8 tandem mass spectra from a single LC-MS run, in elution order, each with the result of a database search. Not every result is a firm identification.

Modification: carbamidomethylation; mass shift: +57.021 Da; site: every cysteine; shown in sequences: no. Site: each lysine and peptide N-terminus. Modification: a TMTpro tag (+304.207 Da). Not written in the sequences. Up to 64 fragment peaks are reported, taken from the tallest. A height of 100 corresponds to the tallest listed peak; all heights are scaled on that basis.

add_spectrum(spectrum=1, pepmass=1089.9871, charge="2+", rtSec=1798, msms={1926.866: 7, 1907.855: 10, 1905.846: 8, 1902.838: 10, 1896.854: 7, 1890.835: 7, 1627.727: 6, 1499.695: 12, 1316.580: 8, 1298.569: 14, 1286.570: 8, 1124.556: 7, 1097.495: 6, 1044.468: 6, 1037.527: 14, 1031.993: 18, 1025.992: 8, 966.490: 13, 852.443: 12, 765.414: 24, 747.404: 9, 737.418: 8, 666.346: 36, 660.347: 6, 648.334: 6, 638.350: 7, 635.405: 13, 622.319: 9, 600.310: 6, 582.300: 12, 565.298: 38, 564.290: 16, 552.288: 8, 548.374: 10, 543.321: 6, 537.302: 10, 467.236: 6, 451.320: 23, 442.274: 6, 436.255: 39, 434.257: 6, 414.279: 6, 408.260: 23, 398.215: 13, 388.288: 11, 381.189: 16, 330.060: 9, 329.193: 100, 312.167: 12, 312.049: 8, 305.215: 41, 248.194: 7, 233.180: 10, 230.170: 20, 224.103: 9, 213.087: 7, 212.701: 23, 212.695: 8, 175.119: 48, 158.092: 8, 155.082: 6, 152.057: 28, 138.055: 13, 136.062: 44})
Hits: {"METVSNASSSSNPSS(+79.97)PGR": "90%"}
PTMs: phosphorylation on S15 | Calculated mass: 2177.9585 Da | Mass error: +0.5 ppm | Taxon: Mus musculus
Assignments:
int PG: 155.08
y1-NH3: 158.09
y1: 175.12
intact tag: 305.22
y3-NH3: 312.17
y3: 329.19
y4-H3PO4: 398.22
a1: 408.26
b1: 436.26
a2: 537.30
b2: 565.30
y6-H3PO4: 582.30
a3: 638.35
b3-H2O: 648.33
b3: 666.35
a4: 737.42
b4-H2O: 747.40
b4: 765.41
b5: 852.44
b6: 966.49
b7: 1037.53
y11-H3PO4: 1044.47
b8: 1124.56
y14-H3PO4: 1316.58
b12: 1499.70

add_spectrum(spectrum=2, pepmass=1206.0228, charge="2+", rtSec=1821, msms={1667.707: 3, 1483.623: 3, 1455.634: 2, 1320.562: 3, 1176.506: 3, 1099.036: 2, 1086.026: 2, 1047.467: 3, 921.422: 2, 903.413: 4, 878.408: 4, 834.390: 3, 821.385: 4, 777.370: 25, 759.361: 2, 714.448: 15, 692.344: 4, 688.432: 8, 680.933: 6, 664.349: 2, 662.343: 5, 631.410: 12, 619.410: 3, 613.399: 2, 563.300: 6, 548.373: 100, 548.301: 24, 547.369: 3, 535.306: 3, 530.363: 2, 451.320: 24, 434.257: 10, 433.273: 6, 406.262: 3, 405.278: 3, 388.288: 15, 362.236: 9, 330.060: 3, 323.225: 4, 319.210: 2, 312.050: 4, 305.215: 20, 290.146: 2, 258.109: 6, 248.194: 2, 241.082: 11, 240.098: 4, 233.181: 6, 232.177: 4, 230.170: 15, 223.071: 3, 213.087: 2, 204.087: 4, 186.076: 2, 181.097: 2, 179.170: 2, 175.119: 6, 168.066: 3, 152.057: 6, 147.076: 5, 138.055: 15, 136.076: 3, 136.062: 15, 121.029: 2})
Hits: {"GADNDGSGS(+79.97)ESGYTT(+79.97)PK": "65%", "GADNDGSGSES(+79.97)GYTT(+79.97)PK": "20%", "GADNDGS(+79.97)GSESGYTT(+79.97)PK": "10%"}
The doubt is over which residue is modified.
Taxon: Mus musculus
Assignments, taking the likeliest candidate:
imm Y: 136.08
intact tag: 305.22
b1: 362.24
a2: 405.28
b2: 433.27
y1: 451.32
y2-H2O: 530.36
b3: 548.30
y2: 548.37
y3-H3PO4: 631.41
b4: 662.34
b5-H2O: 759.36
b5: 777.37
b6: 834.39
b7-H2O: 903.41
b7: 921.42
b9-H3PO4: 1047.47
b10-H3PO4: 1176.51
b12-H3PO4: 1320.56
b13-H3PO4: 1483.62

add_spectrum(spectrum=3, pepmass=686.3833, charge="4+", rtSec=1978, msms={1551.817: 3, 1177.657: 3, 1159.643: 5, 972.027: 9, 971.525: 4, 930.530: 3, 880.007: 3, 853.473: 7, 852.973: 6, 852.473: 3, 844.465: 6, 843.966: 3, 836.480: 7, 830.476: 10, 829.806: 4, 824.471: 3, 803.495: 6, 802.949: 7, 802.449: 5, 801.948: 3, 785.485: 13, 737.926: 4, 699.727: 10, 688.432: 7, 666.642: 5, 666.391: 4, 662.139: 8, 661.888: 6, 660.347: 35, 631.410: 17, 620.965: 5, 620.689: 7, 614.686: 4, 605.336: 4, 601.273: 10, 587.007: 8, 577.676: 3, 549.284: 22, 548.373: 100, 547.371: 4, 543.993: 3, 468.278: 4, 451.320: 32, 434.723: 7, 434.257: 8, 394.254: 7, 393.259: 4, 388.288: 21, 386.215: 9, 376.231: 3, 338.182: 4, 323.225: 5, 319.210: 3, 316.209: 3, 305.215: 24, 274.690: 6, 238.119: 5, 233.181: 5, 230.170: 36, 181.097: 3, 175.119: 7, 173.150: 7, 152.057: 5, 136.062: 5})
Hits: {"EDSKKEETPGT(+79.97)PK": "99%"}
PTMs: phosphorylation on T11 | Calculated mass: 2741.4995 Da | Mass error: +1.7 ppm | Taxon: Mus musculus
Assignments:
y2^2+: 274.69
intact tag: 305.22
y3-H3PO4^2+: 316.21
b1: 434.26
y1: 451.32
b6^3+: 543.99
y2: 548.37
b2: 549.28
b7^3+: 587.01
b8^3+: 620.69
y3-H3PO4: 631.41
precursor-H3PO4^4+: 661.89
precursor-H3PO4^4+ isotope: 662.14
y4-H3PO4: 688.43
y5-H3PO4: 785.49
b7^2+: 880.01
b8^2+: 930.53

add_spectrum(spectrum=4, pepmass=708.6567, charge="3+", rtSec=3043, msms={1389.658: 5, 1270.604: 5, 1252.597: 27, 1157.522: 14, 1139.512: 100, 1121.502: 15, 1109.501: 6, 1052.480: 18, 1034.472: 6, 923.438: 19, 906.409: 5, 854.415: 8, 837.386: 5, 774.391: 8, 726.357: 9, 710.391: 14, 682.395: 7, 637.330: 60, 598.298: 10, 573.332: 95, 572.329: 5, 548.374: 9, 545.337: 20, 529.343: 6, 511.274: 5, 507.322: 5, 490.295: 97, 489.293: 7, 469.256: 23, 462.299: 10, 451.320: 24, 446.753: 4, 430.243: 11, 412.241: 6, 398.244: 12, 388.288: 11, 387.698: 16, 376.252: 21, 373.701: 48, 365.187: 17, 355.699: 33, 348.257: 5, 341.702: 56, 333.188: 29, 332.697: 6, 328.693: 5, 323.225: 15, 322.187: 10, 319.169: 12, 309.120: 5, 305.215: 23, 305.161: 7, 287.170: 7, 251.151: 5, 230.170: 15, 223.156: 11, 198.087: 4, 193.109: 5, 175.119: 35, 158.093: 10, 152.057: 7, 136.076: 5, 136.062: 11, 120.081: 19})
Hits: {"ANM(+15.99)HISES(+79.97)QQEFFR": "98%"}
PTMs: oxidation on M3 and phosphorylation on S8 | Calculated mass: 2122.9468 Da | Mass error: +0.7 ppm | Taxon: Mus musculus
Assignments:
imm F: 120.08
y1-NH3: 158.09
y1: 175.12
int HI-CO: 223.16
int HI: 251.15
y2-NH3: 305.16
intact tag: 305.22
y2: 322.19
a1: 348.26
b1: 376.25
b4^2+: 387.70
a2: 462.30
y3: 469.26
b2: 490.30
b3-CH4SO: 573.33
y4: 598.30
b3: 637.33
b4-CH4SO: 710.39
y5: 726.36
b4: 774.39
y6-NH3: 837.39
y6: 854.42
y7-H3PO4: 923.44
y8-H3PO4: 1052.48
y9-H3PO4: 1139.51
y10-H3PO4: 1252.60
y11-H3PO4: 1389.66

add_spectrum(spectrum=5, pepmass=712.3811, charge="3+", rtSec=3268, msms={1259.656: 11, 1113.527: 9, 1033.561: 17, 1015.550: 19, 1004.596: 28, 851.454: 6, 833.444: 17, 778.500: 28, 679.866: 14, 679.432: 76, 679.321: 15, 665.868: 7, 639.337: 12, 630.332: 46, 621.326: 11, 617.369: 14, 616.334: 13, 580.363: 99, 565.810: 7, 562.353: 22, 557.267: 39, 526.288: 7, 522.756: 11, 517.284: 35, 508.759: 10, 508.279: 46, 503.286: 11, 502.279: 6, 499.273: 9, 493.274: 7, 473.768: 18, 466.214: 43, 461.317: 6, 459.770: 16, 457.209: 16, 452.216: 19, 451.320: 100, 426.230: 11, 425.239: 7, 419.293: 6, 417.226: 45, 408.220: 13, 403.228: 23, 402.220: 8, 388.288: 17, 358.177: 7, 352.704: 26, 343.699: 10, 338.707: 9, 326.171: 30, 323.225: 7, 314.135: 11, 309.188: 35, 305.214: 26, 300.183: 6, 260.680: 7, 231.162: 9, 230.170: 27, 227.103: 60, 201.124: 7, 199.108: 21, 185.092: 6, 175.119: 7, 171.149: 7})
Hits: {"RSS(+79.97)SELSPEVVEK": "80%", "RS(+79.97)SSELSPEVVEK": "15%"}
The doubt is over which residue is modified.
Taxon: Mus musculus
Assignments, taking the likeliest candidate:
int SP: 185.09
int PE-CO: 199.11
int LS: 201.12
int PE: 227.10
b1^2+: 231.16
intact tag: 305.21
b3-H3PO4^2+: 309.19
int SPE: 314.14
int PEV: 326.17
b4-H3PO4^2+: 352.70
b3^2+: 358.18
b5-H3PO4^2+: 417.23
int PEVV: 425.24
y1: 451.32
b5-H2O^2+: 457.21
b1: 461.32
b5^2+: 466.21
b6-H3PO4^2+: 473.77
b7-H3PO4^2+: 517.28
b6^2+: 522.76
b7-H2O^2+: 557.27
y2-H2O: 562.35
b8-H3PO4^2+: 565.81
y2: 580.36
b3-H3PO4: 617.37
b9-H3PO4^2+: 630.33
b9^2+: 679.32
y3: 679.43
b10-H3PO4^2+: 679.87
y4: 778.50
b5-H3PO4: 833.44
y6: 1004.60
b7-H3PO4: 1033.56
b7-H2O: 1113.53
b9-H3PO4: 1259.66

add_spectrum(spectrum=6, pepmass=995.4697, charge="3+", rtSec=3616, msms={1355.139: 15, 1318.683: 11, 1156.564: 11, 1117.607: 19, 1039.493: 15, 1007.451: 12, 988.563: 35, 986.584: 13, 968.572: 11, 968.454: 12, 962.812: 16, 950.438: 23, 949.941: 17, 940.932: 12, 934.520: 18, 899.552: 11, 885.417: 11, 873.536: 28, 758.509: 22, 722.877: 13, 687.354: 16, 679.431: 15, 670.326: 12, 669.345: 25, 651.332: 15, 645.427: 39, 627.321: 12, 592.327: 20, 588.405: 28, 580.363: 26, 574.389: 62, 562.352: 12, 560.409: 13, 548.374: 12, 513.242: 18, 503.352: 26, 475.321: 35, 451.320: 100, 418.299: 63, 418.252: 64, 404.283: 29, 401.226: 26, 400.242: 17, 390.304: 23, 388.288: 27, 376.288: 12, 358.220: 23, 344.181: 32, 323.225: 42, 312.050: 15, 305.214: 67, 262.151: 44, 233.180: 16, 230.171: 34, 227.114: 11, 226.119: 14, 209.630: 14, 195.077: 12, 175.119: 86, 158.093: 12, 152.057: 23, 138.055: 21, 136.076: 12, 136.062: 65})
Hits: {"LGLGLDDESNNQQAAATQS(+79.97)PGDSRR": "90%", "LGLGLDDESNNQQAAAT(+79.97)QSPGDSRR": "5%"}
The doubt is over which residue is modified.
PTMs: phosphorylation on S19 | Calculated mass: 2983.3957 Da | Mass error: -2.8 ppm | Taxon: Mus musculus
Assignments, taking the likeliest candidate:
y1-NH3: 158.09
y1: 175.12
y3^2+: 209.63
intact tag: 305.21
y6^2+: 344.18
a1: 390.30
y3-H2O: 400.24
y3-NH3: 401.23
y3: 418.25
b1: 418.30
b2: 475.32
int PGDSR: 513.24
a3: 560.41
b3: 588.41
b4: 645.43
y6-H2O: 669.35
y6-NH3: 670.33
y6: 687.35
b5: 758.51
b6: 873.54
y17-H3PO4^2+: 885.42
y18-H3PO4^2+: 949.94
y18-H3PO4^2+ isotope: 950.44
precursor-H3PO4^3+: 962.81
b7: 988.56
y19-H3PO4^2+: 1007.45
b8: 1117.61
b10: 1318.68

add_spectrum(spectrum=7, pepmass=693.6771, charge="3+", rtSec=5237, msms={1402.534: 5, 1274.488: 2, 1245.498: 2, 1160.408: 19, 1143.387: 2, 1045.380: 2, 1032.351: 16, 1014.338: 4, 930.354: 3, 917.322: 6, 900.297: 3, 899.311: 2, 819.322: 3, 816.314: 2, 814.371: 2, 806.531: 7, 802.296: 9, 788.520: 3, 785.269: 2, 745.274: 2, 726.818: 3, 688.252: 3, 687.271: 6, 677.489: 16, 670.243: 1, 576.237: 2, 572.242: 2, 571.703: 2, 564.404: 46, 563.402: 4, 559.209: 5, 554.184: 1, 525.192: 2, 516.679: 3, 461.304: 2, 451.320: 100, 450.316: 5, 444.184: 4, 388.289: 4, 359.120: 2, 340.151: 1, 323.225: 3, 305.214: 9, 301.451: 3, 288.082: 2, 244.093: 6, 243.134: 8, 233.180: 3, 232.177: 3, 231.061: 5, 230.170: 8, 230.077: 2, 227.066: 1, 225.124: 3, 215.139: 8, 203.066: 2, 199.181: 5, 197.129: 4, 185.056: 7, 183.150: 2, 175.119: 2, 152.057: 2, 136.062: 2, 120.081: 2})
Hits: {"S(+79.97)IMDNFT(+79.97)EIIK": "90%"}
PTMs: phosphorylation on S1 and phosphorylation on T7 | Calculated mass: 2078.0057 Da | Mass error: +1.8 ppm | Taxon: Mus musculus
Assignments:
imm F: 120.08
int EI-CO: 215.14
int EI-H2O: 225.12
int DN: 230.08
int EI: 243.13
intact tag: 305.21
y1: 451.32
y2: 564.40
y3: 677.49
y4-H2O: 788.52
y4: 806.53
b8: 1402.53

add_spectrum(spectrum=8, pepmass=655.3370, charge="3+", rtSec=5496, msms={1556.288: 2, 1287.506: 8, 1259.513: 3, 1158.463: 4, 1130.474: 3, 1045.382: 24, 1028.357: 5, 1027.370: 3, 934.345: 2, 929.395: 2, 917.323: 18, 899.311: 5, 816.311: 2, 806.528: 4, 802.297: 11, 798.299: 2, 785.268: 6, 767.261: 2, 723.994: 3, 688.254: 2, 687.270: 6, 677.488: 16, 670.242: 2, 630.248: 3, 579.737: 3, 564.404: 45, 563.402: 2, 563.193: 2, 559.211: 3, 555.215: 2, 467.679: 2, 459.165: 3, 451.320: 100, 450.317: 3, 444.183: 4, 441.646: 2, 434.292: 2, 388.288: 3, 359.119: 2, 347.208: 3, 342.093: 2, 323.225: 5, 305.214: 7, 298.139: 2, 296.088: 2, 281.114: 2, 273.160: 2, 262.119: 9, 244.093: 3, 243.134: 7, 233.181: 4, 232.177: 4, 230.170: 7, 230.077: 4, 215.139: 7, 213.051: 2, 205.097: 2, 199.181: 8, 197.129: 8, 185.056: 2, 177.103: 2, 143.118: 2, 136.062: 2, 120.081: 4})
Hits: {"M(+15.99)LS(+79.97)CEHELLK": "90%"}
PTMs: oxidation on M1 and phosphorylation on S3 | Calculated mass: 1962.9805 Da | Mass error: +4.4 ppm | Taxon: Mus musculus
Assignments:
int EL-CO: 215.14
int EL: 243.13
intact tag: 305.21
y1-NH3: 434.29
y1: 451.32
y2: 564.40
b6^2+: 579.74
y3: 677.49
y4: 806.53
a6: 1130.47
b6: 1158.46
a7: 1259.51
b7: 1287.51

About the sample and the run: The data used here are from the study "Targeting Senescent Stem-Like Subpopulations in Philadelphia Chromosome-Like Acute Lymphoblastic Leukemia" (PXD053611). The analysed material came from Mus musculus. The study looks for mechanisms of therapeutic escape in CRLF2-rearranged Ph-like acute lymphoblastic leukemia patient-derived xenografts treated in vivo with the JAK inhibitor ruxolitinib. Leukemia cells harvested at five treatment timepoints from two xenograft models were combined in one TMT16 phosphoproteomics pool. The pool was fractionated, and each run is one fraction. Digestion enzyme: trypsin. For these measurements the instrument was Q Exactive HF and fragmentation was done by HCD.